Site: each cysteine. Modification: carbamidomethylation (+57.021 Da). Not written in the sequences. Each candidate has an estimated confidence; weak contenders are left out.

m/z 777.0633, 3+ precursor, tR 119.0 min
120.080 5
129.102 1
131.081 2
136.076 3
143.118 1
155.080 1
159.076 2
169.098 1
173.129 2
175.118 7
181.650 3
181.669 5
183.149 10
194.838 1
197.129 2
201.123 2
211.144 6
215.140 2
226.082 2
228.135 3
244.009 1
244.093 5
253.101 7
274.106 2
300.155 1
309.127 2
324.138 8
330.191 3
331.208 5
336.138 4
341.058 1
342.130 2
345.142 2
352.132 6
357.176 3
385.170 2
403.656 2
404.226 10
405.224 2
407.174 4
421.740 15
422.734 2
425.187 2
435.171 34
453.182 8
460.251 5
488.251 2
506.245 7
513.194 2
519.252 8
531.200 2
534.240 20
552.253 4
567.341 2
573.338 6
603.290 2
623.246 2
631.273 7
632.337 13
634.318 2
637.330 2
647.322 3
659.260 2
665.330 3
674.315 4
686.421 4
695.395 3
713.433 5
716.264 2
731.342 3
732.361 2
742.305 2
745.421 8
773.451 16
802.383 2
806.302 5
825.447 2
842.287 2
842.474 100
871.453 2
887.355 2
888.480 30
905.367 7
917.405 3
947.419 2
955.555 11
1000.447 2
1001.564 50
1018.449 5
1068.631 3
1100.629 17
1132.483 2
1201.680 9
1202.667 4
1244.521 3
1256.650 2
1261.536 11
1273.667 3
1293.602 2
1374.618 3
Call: ASGEDAGAM(+15.99)VLNELIPLLDTQR
Confidence: very strong
Also possible: nothing close
Chemical formula: C98H165N27O36S | Precursor error: +2.1 ppm | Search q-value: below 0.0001 | From protein: Acyl-CoA:diacylglycerol acyltransferase (Rv0774c, I6Y8R4) | Protein's organism: Mycobacterium tuberculosis
Peak identities: a2+ 131.081; b2+ 159.076; y1+ 175.118; int. DAG 244.093; int. SGE 274.106; b4+ 345.142; int. LNE 357.176; y3+ 404.226; y7++ 421.740; b6-H2O+ 513.194; y4+ 519.252; b6+ 531.200; y5+ 632.337; b8+ 659.260; b9-CH4SO+ 742.305; y6+ 745.421; b9+ 806.302; y7-NH3+ 825.447; y7+ 842.474; b10-H2O+ 887.355; b10+ 905.367; y8+ 955.555; b11-H2O+ 1000.447; b11+ 1018.449; y9+ 1068.631; b12+ 1132.483; b13-NH3+ 1244.521; b13+ 1261.536; b14+ 1374.618

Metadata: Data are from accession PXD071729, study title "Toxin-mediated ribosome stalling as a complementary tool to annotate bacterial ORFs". Taxonomy: Mycobacterium tuberculosis H37Rv. Proteolytic enzyme: trypsin. Run on Orbitrap Eclipse.